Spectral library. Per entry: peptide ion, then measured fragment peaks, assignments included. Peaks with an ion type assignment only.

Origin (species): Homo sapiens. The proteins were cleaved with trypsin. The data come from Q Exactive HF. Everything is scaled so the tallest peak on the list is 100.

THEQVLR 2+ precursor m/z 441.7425
	<110.071, 73> imm(H)
	<112.087, 5> imm(R-17)
	<158.093, 11> y1-17
	<175.119, 44> y1
	<211.120, 11> a2
	<221.103, 8> b2-18
	<239.114, 47> b2
	<240.098, 3> b4-17(2+)
	<249.098, 3> int HE-18
	<258.109, 8> int EQ
	<267.109, 7> int HE
	<271.176, 7> y2-17
	<288.203, 5> y2
	<339.166, 4> int EQV-18
	<357.179, 6> int EQV
	<368.156, 7> b3
	<370.249, 4> y3-17
	<387.271, 7> y3
	<391.220, 43> y6(2+)
	<497.319, 3> y4-18
	<498.307, 4> y4-17
	<515.331, 29> y4
	<595.283, 3> b5
	<626.363, 9> y5-18
	<644.373, 100> y5
	<781.433, 5> y6
Confidence in the match: very high, 99%